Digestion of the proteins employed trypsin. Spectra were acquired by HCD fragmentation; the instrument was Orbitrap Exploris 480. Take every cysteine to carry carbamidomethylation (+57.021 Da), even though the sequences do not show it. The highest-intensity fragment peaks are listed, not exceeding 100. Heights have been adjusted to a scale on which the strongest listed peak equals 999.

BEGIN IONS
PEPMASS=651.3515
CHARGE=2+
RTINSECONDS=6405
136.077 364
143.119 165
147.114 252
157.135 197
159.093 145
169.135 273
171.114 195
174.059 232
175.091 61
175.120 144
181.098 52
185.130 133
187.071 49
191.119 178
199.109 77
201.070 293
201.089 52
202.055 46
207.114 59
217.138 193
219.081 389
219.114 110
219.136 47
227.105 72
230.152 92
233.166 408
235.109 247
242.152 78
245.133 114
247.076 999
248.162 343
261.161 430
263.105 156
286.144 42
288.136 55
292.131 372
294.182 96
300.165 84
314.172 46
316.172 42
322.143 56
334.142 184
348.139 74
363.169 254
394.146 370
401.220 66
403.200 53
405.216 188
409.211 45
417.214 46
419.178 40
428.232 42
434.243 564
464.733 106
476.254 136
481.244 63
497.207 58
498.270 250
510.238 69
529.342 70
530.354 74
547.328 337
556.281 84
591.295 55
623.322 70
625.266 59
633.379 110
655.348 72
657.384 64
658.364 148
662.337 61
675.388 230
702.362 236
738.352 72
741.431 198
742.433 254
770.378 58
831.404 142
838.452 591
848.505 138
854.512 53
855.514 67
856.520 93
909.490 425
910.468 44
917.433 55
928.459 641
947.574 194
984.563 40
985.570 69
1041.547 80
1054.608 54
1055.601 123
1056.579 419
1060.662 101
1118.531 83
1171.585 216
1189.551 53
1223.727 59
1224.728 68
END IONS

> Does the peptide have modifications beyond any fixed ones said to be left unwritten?
No, nothing to report.

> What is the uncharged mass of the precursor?
Neutral mass: 1300.688 Da; formula: (m/z − 1.00728) × 2.

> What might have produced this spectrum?
FLLPEGFPPER
Match confidence: 99%
Alternative assignments: none in contention

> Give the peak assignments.
928.459: y8+, 261.161: b2+, 233.166: a2+, 498.270: y4+, 702.362: y6+, 175.120: y1+, 831.404: y7+, 464.733: y8++, 1041.547: y9+, 401.220: y3+, 481.244: y4-NH3+, 314.172: y5-H2O++
Likely co-fragmented peptide: LMAELPDLLQR, 2+, precursor 649.86. Ions: 245.133: b2+, 316.172: b3+, 655.348: b6+, 741.431: y6+, 770.378: b7+, 854.512: y7+